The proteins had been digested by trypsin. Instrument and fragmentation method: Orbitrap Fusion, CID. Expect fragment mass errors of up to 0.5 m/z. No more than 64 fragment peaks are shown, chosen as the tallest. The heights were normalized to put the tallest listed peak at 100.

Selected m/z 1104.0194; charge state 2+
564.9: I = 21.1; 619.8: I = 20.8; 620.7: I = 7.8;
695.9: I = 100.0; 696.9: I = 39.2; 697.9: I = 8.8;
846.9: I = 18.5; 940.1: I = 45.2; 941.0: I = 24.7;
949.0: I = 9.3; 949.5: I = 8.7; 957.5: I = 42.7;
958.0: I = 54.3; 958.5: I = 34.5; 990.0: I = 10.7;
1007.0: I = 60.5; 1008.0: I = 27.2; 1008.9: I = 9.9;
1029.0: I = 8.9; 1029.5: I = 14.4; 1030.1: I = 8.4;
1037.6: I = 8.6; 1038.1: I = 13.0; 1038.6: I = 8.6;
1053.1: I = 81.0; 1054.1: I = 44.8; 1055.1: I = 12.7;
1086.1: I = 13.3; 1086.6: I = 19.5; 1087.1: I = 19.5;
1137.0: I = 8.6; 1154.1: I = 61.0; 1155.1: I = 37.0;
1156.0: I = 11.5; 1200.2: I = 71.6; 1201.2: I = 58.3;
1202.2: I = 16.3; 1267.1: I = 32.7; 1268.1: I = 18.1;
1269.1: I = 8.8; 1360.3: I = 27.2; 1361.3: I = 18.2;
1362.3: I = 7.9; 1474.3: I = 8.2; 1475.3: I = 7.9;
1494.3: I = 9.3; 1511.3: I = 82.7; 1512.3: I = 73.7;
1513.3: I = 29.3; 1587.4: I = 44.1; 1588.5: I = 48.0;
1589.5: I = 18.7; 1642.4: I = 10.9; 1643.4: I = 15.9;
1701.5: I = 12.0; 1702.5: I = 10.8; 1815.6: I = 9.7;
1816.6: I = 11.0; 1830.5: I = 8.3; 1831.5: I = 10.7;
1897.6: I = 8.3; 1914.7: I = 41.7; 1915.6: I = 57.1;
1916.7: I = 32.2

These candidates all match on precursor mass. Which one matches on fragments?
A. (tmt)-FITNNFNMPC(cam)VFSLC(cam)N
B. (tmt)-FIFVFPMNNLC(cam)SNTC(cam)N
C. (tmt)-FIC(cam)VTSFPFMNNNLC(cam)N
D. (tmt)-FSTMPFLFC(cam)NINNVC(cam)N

Which one? D, (tmt)-FSTMPFLFC(cam)NINNVC(cam)N. Compare the matched b and y ions: 2 for A, 2 for B, 2 for C and 19 for D.

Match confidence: confident, 99%
Peak identities: b3 (564.9) | y5 (619.8) | y5 isotope (620.7) | b4 (695.9) | b4 isotope (696.9) | y7 (846.9) | b6 (940.1) | b6 isotope (941.0) | y8-NH3 (990.0) | y8 (1007.0) | y8 isotope (1008.0) | b7 (1053.1) | b7 isotope (1054.1) | y9-NH3 (1137.0) | y9 (1154.1) | y9 isotope (1155.1) | b8 (1200.2) | b8 isotope (1201.2) | y10 (1267.1) | y10 isotope (1268.1) | b9 (1360.3) | b9 isotope (1361.3) | b10 (1474.3) | b10 isotope (1475.3) | y12-NH3 (1494.3) | y12 (1511.3) | y12 isotope (1512.3) | b11 (1587.4) | b11 isotope (1588.5) | y13 (1642.4) | b12 (1701.5) | b12 isotope (1702.5) | b13 (1815.6) | b13 isotope (1816.6) | y15 (1830.5) | y15 isotope (1831.5) | b14-NH3 (1897.6) | b14 (1914.7) | b14 isotope (1915.6)